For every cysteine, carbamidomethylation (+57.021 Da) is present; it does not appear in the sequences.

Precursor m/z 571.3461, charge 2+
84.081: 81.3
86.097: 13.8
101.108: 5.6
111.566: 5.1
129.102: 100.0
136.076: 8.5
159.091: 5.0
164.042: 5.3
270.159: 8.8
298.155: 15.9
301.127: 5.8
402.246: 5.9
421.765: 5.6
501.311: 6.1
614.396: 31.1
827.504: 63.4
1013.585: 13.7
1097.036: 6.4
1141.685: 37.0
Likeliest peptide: KWNVLVAGVR - 0.99
Modifications: none
Chemical formula: C53H88N16O12
Theoretical neutral mass: 1140.6768 Da
Explained intensity: 66%
Cleavages seen: 5 of 9
Source protein: MoaD/ThiS family protein (NVIE_010180, A0A060HF07)
Protein's organism: Nitrososphaera viennensis
Residues the ladder does not order: N3-V4, A7-R10
Ion assignments: Imm-K-NH3 at 84.081; y8 at 827.504; p at 1141.685; y6 at 614.396; b2-NH3 at 298.155; Imm-L/I at 86.097; y9 at 1013.585; y5 at 501.311; y4 at 402.246; a1 at 101.108; Imm-W at 159.091

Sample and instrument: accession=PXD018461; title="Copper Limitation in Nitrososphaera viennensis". The sample originates from Nitrososphaera viennensis EN76. Digestion of the proteins employed trypsin. Acquisition was done on Q Exactive Plus. Charge deconvolution was applied to those fragments whose charge was readable.